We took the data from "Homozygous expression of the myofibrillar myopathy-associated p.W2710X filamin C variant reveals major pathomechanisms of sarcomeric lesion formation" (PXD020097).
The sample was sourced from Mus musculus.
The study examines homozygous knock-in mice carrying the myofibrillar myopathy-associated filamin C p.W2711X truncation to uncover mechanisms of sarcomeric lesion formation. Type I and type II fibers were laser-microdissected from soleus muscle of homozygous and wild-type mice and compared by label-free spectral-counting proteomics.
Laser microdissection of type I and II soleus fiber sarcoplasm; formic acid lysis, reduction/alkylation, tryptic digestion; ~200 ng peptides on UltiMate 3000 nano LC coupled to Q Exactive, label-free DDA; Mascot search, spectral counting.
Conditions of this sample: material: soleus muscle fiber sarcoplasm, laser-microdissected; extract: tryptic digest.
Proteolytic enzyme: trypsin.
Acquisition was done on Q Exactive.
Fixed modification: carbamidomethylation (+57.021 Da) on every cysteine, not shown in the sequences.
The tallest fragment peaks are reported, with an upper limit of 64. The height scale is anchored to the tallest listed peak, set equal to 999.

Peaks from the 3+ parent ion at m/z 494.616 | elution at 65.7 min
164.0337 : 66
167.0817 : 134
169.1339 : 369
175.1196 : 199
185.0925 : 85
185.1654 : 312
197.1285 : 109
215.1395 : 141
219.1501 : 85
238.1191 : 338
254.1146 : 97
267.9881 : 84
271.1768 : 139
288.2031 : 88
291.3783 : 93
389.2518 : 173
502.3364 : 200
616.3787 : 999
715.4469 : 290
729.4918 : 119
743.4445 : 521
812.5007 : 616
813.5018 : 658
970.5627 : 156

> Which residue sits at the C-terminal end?
R = arginine.

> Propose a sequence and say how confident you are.
VLDSPSAPVNLTIR
Match probability: 99%
Close rivals: none

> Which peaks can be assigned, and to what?
167.0817 (internal SP-H2O) | 169.1339 (internal PV-CO) | 175.1196 (y1) | 185.0925 (internal SP) | 185.1654 (a2) | 197.1285 (internal PV) | 215.1395 (internal LT) | 271.1768 (y2-NH3) | 288.2031 (y2) | 389.2518 (y3) | 502.3364 (y4) | 616.3787 (y5) | 715.4469 (y6) | 812.5007 (y7) | 970.5627 (y9)

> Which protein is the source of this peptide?
Titin (Ttn, A2ASS6), residues 26984 to 26997.

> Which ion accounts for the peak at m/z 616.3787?
m/z 616.3787: y5, the last 5 residues (NLTIR), charge 1+.

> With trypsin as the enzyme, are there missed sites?
No site was missed.